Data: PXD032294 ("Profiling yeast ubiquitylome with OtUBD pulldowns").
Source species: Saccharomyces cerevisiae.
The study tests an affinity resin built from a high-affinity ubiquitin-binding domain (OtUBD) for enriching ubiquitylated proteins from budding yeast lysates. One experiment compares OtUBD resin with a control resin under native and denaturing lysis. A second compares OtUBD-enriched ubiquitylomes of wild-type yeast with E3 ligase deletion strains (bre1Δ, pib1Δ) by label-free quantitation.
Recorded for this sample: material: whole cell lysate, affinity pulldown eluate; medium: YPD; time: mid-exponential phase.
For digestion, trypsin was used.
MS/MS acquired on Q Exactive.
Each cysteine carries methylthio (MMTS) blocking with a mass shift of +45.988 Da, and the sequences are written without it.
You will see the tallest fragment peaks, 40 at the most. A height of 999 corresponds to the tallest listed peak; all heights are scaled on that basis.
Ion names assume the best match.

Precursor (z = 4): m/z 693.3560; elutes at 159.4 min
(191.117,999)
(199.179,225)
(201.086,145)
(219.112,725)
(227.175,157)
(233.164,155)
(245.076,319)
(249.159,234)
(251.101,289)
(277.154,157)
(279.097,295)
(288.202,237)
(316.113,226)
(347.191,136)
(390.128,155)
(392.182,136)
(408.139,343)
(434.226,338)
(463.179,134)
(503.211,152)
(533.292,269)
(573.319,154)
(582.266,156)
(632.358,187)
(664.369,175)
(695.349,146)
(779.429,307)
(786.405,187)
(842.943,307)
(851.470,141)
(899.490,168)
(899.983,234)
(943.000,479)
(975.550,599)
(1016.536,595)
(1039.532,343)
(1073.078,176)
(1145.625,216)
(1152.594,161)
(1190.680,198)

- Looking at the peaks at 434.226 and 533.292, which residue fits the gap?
  The separation is 99.066, consistent with valine (V) at residue mass 99.068.

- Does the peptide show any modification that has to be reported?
  No, there is none to report.

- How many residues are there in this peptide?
  24 residues long.

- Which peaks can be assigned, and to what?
  191.117	a2
219.112	b2
975.550	y9
1016.536	y18++
943.000	y17++
408.139	internal EDY
434.226	y4
245.076	internal ED
842.943	y15++
779.429	y7
279.097	internal DY
251.101	internal DY-CO
533.292	y5
249.159	internal YL-CO
316.113	internal AED
199.179	internal LL-CO
1190.680	y11
632.358	y6
786.405	y14++
1073.078	y19++
664.369	y12++
899.490	y16++
277.154	internal YL
227.175	internal LL
390.128	internal EDY-H2O
201.086	internal AE
392.182	internal DYL
347.191	y3
463.179	b4

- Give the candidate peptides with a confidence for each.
  FAEDYLFSLLEDHSKPVFVVSAEK
Match confidence: 99%
Other candidates: -

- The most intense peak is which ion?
  For m/z 191.117, the assignment is a2: the first 2 residues (FA), charge 1+, minus CO.

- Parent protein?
  tRNA (guanosine(18)-2'-O)-methyltransferase (TRM3, Q07527), residues 1069 to 1092.

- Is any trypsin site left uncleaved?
  Count: 0.

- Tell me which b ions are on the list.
  b2 and b4.